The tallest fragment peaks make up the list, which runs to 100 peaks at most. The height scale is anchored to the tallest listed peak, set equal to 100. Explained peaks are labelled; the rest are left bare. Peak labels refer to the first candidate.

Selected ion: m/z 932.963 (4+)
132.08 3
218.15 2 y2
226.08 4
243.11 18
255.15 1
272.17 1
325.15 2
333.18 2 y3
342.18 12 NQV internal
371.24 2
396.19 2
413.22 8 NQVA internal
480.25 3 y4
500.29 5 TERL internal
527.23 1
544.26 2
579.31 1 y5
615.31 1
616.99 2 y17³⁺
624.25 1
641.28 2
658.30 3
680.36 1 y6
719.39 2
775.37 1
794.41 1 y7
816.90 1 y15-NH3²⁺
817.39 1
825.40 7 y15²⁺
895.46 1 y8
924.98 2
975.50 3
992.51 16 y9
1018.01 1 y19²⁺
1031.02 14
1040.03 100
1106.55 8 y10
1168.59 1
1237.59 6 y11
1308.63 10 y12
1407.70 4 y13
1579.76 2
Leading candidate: [Carbamyl]-TPSYVAFTDTERLIGDAAKNQVAMNPTNTVFDAK
Reliability: very likely
Could also be: none
PTMs: carbamylation on the N-terminus | Share of listed intensity explained: 36% | Bonds covered: 15 of 33 | Source protein: Heat shock cognate 71 kDa protein (HSPA8, P11142) | Order not fixed by the main ion series: T1-G15, D16-A17, A18-K19, N20-Q21, A33-K34

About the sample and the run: Species sampled: Homo sapiens. Fragmentation type: HCD.